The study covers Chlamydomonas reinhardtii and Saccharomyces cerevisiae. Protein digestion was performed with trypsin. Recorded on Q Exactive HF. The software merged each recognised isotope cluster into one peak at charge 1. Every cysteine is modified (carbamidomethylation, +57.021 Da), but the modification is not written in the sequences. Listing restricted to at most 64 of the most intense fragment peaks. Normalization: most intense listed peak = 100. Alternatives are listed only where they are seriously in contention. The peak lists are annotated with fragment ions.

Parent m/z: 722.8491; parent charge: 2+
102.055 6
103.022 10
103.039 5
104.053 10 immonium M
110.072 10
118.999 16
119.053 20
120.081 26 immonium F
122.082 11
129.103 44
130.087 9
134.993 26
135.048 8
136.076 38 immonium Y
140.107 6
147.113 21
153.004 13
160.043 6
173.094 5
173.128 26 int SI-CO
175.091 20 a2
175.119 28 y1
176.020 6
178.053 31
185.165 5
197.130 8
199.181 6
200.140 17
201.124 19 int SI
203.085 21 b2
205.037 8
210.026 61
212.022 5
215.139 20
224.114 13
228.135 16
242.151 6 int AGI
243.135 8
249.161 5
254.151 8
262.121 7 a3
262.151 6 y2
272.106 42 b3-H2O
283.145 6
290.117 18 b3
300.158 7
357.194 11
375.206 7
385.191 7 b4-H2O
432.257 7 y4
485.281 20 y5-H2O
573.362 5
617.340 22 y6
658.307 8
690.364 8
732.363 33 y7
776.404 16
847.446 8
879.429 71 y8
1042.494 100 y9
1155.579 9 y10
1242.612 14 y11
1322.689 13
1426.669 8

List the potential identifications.
MASIYFDNAGISR
Confidence in the match: almost certain, 99%
Other possibilities: none

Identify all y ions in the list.
y1, y2, y4, y6, y7, y8, y9, y10 and y11.

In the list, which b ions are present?
b2 and b3.

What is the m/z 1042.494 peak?
m/z 1042.494 = y9; the last 9 residues (YFDNAGISR), charge 1+.